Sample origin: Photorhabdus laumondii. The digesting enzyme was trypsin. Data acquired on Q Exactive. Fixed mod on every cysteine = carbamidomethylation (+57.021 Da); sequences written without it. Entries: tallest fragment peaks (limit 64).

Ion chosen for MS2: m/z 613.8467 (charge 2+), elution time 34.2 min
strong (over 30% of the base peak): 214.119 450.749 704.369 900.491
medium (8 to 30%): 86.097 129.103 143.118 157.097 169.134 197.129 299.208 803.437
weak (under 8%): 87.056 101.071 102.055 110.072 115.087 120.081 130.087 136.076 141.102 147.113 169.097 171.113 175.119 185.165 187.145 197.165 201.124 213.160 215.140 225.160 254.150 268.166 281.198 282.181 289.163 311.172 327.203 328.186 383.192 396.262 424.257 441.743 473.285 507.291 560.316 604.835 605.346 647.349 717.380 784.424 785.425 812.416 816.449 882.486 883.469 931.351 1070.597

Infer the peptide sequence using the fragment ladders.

Precursor neutral mass is 1225.679 Da (m/z 613.8467, charge state 2+).

y series (read from the C-terminus; start 19.018, water plus a proton):
y1 175.119: +156.101 = R
y2 289.163: +114.044 = N
y4 473.285: +184.122 = a gap, perhaps A + L/I
y5 560.316: +87.031 = S
y6 647.349: +87.033 = S
y7 704.369: +57.020 = G
y8 803.437: +99.068 = V
y9 900.491: +97.054 = P
y11 1070.597: +170.106 = a gap, perhaps A + V, or G + L/I
Spacing between the final y ion and MH+: 156.09 = a gap, perhaps R, or G + V

From a start of one proton (1.007), the b ions read from the N-terminal end:
b(n) 157.097: +156.090 = a gap, perhaps R, or G + V
b(n) 214.119: +57.022 = G
b(n) 327.203: +113.084 = L/I
b(n) 424.257: +97.054 = P

Partial sequence: <gap 156.090>GLPVGSS<gap 184.122>NR. I and L are not distinguished.

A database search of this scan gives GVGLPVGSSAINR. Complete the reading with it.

GV accounts for the 156.090 gap (calc. 156.090).
AI accounts for the 184.122 gap (calc. 184.121).
The whole peptide comes to 1225.678 Da, against 1225.679 measured.

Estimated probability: 99%
Peak assignments: 86.097: immonium L/I; 87.056: immonium N; 129.103: a2; 143.118: GL-CO internal; 157.097: b2; 169.134: PV-CO internal; 171.113: GL internal; 175.119: y1; 197.129: PV internal; 214.119: b3; 254.150: PVG internal; 268.166: GLP internal; 289.163: y2; 299.208: a4; 327.203: b4; 396.262: a5; 424.257: b5; 441.743: y9-H2O²⁺; 450.749: y9²⁺; 473.285: y4; 507.291: y10²⁺; 560.316: y5; 647.349: y6; 704.369: y7; 785.425: y8-H2O; 803.437: y8; 882.486: y9-H2O; 883.469: y9-NH3; 900.491: y9; 1070.597: y11